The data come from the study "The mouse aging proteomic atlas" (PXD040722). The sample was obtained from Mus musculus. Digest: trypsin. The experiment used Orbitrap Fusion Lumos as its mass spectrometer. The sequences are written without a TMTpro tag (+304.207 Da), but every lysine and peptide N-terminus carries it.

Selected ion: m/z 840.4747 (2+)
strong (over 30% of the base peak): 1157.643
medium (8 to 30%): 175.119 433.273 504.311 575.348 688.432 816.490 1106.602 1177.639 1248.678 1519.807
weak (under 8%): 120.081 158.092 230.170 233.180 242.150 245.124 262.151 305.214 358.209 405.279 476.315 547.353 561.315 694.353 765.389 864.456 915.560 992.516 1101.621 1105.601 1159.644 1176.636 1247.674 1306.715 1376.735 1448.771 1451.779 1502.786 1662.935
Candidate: QAALQVADGFISR (99%)
Error: +1.3 ppm | Matched intensity: 48% | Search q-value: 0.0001 | From protein: Macrophage-capping protein (Capg, P24452) | Neutral mass: 1678.935 Da | Order taken from the database: G9-I11
Marked peaks:
  120.081 imm(F)
  158.092 y1-NH3
  175.119 y1
  242.150 int(LQ)
  245.124 y2-NH3
  262.151 y2
  305.214 intact tag
  358.209 y3-NH3
  405.279 a1
  433.273 b1
  476.315 a2
  504.311 b2
  547.353 a3
  561.315 y5-H2O
  575.348 b3
  688.432 b4
  694.353 y6
  765.389 y7
  816.490 b5
  864.456 y8
  915.560 b6
  992.516 y9
  1101.621 b8
  1105.601 y10
  1176.636 y11
  1247.674 y12